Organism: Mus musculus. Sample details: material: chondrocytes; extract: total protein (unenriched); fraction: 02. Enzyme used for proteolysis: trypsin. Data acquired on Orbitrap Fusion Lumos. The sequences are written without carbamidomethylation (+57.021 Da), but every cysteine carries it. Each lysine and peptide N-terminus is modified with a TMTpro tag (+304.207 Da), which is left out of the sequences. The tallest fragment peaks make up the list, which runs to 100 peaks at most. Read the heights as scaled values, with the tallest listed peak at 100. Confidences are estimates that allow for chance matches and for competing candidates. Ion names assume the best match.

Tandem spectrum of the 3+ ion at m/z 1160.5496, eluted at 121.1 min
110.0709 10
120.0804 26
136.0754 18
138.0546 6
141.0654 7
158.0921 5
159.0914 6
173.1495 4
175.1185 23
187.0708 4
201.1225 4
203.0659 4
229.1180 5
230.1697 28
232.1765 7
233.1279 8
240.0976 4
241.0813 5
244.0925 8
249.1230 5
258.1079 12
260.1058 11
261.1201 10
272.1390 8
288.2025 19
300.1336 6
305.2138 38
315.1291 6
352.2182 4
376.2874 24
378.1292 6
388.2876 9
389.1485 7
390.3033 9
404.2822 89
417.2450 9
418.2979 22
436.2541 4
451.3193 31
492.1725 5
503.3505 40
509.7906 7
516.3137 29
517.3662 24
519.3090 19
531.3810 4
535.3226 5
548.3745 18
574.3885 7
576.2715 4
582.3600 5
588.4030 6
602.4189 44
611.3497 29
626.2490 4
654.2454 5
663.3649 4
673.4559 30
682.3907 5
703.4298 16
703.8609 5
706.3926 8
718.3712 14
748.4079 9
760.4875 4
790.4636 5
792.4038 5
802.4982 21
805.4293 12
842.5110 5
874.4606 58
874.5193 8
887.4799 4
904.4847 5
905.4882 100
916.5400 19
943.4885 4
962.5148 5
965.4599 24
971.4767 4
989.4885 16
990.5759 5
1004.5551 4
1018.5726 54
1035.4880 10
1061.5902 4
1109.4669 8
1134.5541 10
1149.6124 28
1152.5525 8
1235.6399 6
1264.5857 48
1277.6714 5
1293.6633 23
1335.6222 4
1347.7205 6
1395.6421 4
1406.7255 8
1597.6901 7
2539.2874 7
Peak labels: y1+ +R (175.1185), y2+ +L (288.2025), y3+ +E (417.2450), y4+ +V (516.3137), y6+ +SD (718.3712), y8+ +GV (874.4606), y9+ +N[Deamidated] (989.4885), y10+ +Y (1152.5525), y12+ +EN (1395.6421), y14+ +SD (1597.6901), b1+ +V (404.2822), b2+ +I (517.3662), b3+ +G (574.3885), b4+ +E (703.4298), b5+ +S (790.4636), b6+ +D (905.4882), b7+ +I (1018.5726), b8+ +M (1149.6124), b9+ +Q (1277.6714), b10+ +E (1406.7255), y1-NH3+ (158.0921), y9-H2O+ (971.4767), b6-H2O+ (887.4799), a1+ (376.2874), a7+ (990.5759), internal-GE (187.0708), internal-LS (201.1225), internal-SD (203.0659), internal-DI (229.1180), internal-QE-H2O (240.0976), internal-EN (244.0925), internal-QE (258.1079), internal-MQ (260.1058), internal-MQE (389.1485), immonium F (120.0804), immonium Y (136.0754), cleaved tag (305.2138)
Peptide: VIGESDIMQEFLSESDENYN[Deamidated]GVSDVELR, probability 99%
Modified residues: deamidation on N20
Mass error: +0.3 ppm
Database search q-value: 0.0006
Residues the ladder does not order: F11-E14, S15-D16, E17-N18, G21-V22, S23-D24